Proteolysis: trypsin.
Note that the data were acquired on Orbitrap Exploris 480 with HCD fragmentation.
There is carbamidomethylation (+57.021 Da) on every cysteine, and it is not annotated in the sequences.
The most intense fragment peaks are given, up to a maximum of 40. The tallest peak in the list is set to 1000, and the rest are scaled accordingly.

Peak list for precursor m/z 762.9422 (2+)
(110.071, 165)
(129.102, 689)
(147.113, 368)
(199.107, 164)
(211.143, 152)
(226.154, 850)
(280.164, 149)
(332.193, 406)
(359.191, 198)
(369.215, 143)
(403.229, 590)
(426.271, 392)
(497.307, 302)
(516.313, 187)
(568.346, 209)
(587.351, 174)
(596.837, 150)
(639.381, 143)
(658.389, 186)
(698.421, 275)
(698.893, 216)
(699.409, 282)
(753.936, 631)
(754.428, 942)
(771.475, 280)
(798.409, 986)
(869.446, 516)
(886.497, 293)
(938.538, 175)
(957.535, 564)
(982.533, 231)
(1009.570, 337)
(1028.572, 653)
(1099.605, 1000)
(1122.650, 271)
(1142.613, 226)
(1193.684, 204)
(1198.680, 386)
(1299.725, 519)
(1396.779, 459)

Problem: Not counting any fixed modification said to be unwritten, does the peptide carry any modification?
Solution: No, none.

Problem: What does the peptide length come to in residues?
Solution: Length: 16 residues.

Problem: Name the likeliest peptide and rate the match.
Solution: KPTVAAADLAAIAGQK (confidence 99%)

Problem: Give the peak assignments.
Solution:
129.102 y1-H2O
147.113 y1
199.107 int PT
226.154 b2
332.193 y3
369.215 int PTVA
403.229 y4
426.271 b4
497.307 b5
516.313 y5
568.346 b6
587.351 y6
639.381 b7
658.389 y7
698.893 y15++
753.936 p-H2O++
754.428 p-NH3++
771.475 y8
886.497 y9
938.538 b10
957.535 y10
1009.570 b11
1028.572 y11
1099.605 y12
1122.650 b12
1193.684 b13
1198.680 y13
1299.725 y14
1396.779 y15

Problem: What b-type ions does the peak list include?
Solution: b2, b4, b5, b6, b7, b10, b11, b12 and b13.